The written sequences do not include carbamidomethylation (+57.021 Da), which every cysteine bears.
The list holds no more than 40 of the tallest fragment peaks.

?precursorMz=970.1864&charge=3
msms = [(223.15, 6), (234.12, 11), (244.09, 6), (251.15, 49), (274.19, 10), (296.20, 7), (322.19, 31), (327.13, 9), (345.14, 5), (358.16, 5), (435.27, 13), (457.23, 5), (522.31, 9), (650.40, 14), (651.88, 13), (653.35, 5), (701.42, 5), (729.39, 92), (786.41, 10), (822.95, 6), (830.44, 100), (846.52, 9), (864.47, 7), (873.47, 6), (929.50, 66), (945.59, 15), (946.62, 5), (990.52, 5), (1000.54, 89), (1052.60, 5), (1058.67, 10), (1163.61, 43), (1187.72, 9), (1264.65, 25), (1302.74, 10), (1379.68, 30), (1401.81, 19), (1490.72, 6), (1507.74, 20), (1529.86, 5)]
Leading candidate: LHALSKPVVLEDVQDTYAVTPTQEVR - 0.99
Elemental formula: C129H210N34O42
Backbone bonds with an ion: 19 of 25
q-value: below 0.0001
Source protein: tRNA/rRNA methyltransferase SpoU type domain-containing protein (LtaPh_2418100, A0A640KIY7)
Measured neutral mass: 2907.537 Da
Marked peaks:
| m/z | ion |
|---|---|
| 223.15 | a_2 |
| 244.09 | internal QD |
| 251.15 | b_2 |
| 274.19 | y_2 |
| 296.20 | internal PVV |
| 322.19 | b_3 |
| 327.13 | internal QDT-H2O |
| 345.14 | internal QDT |
| 358.16 | internal LED |
| 435.27 | b_4 |
| 457.23 | internal VLED |
| 522.31 | b_5 |
| 650.40 | b_6 |
| 651.88 | b_12++ |
| 653.35 | internal PVVLED |
| 729.39 | y_6 |
| 822.95 | b_15++ |
| 830.44 | y_7 |
| 846.52 | b_8 |
| 864.47 | b_16-H2O++ |
| 873.47 | b_16++ |
| 929.50 | y_8 |
| 945.59 | b_9 |
| 990.52 | b_18++ |
| 1000.54 | y_9 |
| 1058.67 | b_10 |
| 1163.61 | y_10 |
| 1187.72 | b_11 |
| 1264.65 | y_11 |
| 1302.74 | b_12 |
| 1379.68 | y_12 |
| 1401.81 | b_13 |
| 1490.72 | y_13-NH3 |
| 1507.74 | y_13 |
| 1529.86 | b_14 |

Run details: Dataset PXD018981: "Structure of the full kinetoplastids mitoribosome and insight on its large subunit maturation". Organisms in this study: Leishmania tarentolae and Trypanosoma cruzi cruzi. The protein sample was treated with trypsin for digestion. Recorded with HCD fragmentation (instrument: Q Exactive).